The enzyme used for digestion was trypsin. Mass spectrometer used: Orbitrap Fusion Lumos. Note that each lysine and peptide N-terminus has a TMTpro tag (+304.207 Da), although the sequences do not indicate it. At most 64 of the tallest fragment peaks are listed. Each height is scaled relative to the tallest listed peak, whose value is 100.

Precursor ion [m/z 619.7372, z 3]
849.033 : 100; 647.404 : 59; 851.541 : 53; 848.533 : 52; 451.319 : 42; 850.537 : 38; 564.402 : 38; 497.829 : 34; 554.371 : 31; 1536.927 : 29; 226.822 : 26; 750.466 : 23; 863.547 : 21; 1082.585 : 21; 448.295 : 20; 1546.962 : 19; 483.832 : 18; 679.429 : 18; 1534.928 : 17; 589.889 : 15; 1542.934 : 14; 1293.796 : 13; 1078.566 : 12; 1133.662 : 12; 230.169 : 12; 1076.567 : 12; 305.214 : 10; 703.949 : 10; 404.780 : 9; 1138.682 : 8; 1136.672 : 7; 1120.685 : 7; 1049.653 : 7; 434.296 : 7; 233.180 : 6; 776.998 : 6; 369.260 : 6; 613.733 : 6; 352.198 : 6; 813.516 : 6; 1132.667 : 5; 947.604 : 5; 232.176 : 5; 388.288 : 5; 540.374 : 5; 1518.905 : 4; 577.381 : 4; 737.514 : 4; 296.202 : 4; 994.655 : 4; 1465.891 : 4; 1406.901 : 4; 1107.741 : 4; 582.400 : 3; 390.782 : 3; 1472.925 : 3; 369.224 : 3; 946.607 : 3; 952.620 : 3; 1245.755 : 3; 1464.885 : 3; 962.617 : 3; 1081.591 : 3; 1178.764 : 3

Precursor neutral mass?
M = (m/z − 1.00728) × 3 = 1856.190 Da.

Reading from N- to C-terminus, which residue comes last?
Residue: lysine (K).

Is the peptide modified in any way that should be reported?
No, none to report.

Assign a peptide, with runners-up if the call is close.
1. KASVLADIK [99%]

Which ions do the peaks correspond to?
y1 (451.319), y2 (564.402), y3 (679.429), y4 (750.466), y5 (863.547), y6 (962.617), y7 (1049.653), y8 (1120.685), b1 (737.514), b1^2 (369.260), b2^2 (404.780), b3^2 (448.295), b4 (994.655), b4^2 (497.829), b5 (1107.741), b5^2 (554.371), b6 (1178.764), b6^2 (589.889), b7 (1293.796), b7^2 (647.404), b8^2 (703.949), y1-NH3 (434.296), precursor-H2O^3 (613.733), whole tag (305.214)

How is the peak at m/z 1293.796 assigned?
The peak at m/z 1293.796 belongs to b7, i.e. the first 7 residues (KASVLAD), charge 1+.

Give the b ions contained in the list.
b1, b2, b3, b4, b5, b6, b7 and b8.

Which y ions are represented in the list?
y1, y2, y3, y4, y5, y6, y7 and y8.

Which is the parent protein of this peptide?
DUF1585 domain-containing protein (Bd2532, Q6MK78), residues 384 to 392.